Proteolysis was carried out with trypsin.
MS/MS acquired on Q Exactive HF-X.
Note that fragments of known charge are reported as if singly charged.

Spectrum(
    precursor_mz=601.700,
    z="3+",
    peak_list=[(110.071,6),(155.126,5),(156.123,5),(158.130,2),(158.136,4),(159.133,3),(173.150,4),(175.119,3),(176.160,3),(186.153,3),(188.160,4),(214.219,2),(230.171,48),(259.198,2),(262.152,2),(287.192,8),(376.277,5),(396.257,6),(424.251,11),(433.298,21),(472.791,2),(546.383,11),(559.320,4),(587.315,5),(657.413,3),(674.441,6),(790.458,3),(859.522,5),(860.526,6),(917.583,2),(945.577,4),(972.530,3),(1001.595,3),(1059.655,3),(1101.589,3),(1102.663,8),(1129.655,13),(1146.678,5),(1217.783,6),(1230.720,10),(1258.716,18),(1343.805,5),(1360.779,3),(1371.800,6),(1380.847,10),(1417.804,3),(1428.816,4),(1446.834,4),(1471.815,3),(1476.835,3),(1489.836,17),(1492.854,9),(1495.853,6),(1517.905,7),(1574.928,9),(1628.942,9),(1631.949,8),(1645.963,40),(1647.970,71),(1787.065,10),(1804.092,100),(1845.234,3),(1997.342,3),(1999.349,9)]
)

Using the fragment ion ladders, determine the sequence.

The precursor's neutral mass is 1802.078 Da, given m/z 601.700 and charge 3+.

Beginning at water plus a proton (19.018), read the y ions from the C-terminus:
y1 376.277: +357.259 = K(+229.16)
y2 433.298: +57.021 = G
y3 546.383: +113.085 = L/I
y4 674.441: +128.058 = Q
y6 859.522: +185.081 = maybe A + N, or G + Q; order not shown
Last y ion to whole peptide (MH+): 943.56 = a gap, not read here

b ions, from the N-terminus, starting at a proton (1.007):
b1 287.192: +286.185 = G with the terminal +229.16
b2 424.251: +137.059 = H
b3 587.315: +163.064 = Y
b5 1001.595: +414.280 = maybe G + K(+229.16); order not shown
b6 1129.655: +128.060 = Q

Joining the ladders at b 587.315 and y 859.522: 357.26 = K(+229.16)
Joining the ladders at b 1001.595 and y 859.522: 57.02 = G

The peptide in the match is (tmt)-GHYK(tmt)GQQIGK(tmt), at 1802.077 Da by calculation. The mass differences alone cannot distinguish L from I.

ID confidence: confident
Peaks accounted for:
- 110.071: immonium H
- 230.171: whole tag
- 259.198: a1
- 287.192: b1
- 376.277: y1
- 396.257: a2
- 424.251: b2
- 433.298: y2
- 472.791: b4(2+)
- 546.383: y3
- 559.320: a3
- 587.315: b3
- 657.413: y4-17
- 674.441: y4
- 859.522: y6
- 1001.595: b5
- 1129.655: b6